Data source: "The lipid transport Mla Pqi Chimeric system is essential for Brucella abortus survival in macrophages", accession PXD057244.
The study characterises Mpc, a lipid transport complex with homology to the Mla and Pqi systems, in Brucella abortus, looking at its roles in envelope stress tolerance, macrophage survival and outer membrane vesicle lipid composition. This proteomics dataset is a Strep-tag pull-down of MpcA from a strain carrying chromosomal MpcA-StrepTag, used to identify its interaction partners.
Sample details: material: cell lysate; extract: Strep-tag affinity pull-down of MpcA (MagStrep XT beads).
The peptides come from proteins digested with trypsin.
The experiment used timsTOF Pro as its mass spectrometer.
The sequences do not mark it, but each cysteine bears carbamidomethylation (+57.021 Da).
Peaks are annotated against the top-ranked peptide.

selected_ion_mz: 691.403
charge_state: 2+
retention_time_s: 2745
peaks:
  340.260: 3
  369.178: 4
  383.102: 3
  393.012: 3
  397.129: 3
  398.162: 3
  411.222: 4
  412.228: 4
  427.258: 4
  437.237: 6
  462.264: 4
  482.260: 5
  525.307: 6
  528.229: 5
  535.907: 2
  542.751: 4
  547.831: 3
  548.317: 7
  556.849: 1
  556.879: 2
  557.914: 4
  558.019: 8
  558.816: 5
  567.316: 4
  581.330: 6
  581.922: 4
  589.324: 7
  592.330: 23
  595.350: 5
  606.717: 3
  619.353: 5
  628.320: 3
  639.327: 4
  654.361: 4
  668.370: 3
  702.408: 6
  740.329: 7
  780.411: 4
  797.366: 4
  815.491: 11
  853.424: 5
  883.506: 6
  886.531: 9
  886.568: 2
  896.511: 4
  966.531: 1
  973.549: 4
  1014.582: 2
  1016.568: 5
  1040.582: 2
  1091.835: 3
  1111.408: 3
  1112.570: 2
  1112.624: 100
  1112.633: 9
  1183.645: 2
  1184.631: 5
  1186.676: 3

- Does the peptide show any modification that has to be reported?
  None.

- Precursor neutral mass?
  Neutral mass = 2 × (m/z − 1.00728) = 1380.791 Da.

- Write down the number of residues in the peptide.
  Residue count: 13.

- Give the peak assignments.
  y5 589.324
y6 702.408
y7 815.491
y8 886.531
y10 1112.624
y11 1183.645
y11++ 592.330
b6 567.316
internal APEA 369.178
internal PEAL 411.222
internal EALL 427.258

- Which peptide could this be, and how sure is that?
  VVAPEALLEEALK
Conf.: 99%
Also possible: none in contention